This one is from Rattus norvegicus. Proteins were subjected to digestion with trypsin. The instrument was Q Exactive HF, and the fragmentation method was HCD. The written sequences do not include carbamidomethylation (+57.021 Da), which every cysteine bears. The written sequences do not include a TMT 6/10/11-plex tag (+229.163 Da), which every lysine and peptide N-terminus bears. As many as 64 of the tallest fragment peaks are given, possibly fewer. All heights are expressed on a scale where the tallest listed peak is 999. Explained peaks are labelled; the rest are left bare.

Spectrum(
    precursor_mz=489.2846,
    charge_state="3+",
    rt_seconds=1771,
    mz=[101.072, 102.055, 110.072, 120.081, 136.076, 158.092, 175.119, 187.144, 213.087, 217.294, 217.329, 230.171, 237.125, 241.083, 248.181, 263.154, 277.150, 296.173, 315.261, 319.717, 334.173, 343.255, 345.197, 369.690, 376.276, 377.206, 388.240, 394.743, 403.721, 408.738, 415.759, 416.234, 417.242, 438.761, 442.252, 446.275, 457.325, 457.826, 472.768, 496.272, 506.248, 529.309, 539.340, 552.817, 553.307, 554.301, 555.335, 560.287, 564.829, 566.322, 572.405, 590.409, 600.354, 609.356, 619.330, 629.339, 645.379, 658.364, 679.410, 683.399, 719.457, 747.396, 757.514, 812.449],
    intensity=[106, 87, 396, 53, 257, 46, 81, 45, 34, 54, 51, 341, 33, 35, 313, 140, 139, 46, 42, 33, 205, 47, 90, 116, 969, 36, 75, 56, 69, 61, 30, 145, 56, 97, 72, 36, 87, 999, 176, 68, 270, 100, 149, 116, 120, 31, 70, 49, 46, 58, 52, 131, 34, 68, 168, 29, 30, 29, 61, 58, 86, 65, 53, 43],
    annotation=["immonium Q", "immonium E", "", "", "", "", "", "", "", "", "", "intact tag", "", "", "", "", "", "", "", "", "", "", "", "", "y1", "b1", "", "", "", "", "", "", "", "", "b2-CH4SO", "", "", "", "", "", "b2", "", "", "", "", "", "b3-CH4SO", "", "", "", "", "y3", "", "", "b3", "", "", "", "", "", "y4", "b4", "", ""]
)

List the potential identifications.
M[Oxidation]ELQETIK - high

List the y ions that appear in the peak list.
y1, y3 and y4.

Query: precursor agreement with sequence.
Computed m/z 489.2827, giving +3.8 ppm error.